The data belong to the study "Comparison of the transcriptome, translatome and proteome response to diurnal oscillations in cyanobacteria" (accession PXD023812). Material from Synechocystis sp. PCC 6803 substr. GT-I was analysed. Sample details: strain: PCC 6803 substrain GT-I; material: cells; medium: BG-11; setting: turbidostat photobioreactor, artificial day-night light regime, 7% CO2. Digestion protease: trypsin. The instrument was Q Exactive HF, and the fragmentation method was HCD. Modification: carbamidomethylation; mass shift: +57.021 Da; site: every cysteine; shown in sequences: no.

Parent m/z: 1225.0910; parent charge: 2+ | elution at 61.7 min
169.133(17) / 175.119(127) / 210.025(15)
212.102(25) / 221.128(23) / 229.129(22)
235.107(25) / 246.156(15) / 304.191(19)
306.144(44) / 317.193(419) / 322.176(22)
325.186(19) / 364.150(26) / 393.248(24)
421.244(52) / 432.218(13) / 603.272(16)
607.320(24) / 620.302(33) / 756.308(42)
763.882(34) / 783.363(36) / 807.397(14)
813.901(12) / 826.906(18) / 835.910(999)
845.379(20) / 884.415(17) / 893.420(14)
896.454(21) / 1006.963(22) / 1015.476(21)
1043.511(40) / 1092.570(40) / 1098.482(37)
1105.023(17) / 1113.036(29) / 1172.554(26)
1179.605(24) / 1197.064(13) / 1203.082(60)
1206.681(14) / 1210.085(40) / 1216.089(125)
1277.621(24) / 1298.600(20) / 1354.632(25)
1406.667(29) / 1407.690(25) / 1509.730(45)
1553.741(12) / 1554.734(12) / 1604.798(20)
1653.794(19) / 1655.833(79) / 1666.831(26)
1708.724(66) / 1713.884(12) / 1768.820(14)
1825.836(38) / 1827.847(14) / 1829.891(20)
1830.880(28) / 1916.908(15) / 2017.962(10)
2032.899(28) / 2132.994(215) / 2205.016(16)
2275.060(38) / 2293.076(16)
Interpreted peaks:
175.12 → y1 +R
246.16 → y2 +A
317.19 → y3 +A
432.22 → y4 +D
620.30 → y6 +ST
783.36 → y7 +Y
896.45 → y8 +L
1043.51 → y9 +F
1172.55 → y10 +E
763.88 → y13(2+) +PTR
807.40 → y14(2+) +S
835.91 → y15(2+) +G
893.42 → y16(2+) +D
1113.04 → y20(2+)
322.18 → b3 +[Gln->pyro-Glu]-QLP
421.24 → b4 +V
607.32 → b5 +W
1277.62 → b12
1406.67 → b13 +E
1553.74 → b14 +F
1666.83 → b15 +L
1829.89 → b16 +Y
1916.91 → b17 +S
2017.96 → b18 +T
2132.99 → b19 +D
2275.06 → b21 +AA
229.13 → y2-NH3
603.27 → y6-NH3
1509.73 → y13-NH3
1653.79 → y15-NH3
826.91 → y15-H2O(2+)
1768.82 → y16-NH3
884.42 → y16-H2O(2+)
1825.84 → y17-NH3
393.25 → a4
1216.09 → p-H2O(2+)
1554.73 → b14+i
1830.88 → b16+i
Top hit: [Gln->pyro-Glu]-QLPVWGDGSPTREFLYSTDAAR
Confidence: 99%
Modifications: cyclisation to pyroglutamate on the N-terminus | Precursor mass error: -1.4 ppm | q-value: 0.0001 | Protein: GDP-L-fucose synthase (fcl, P72585) | Observed mass: 2448.167 Da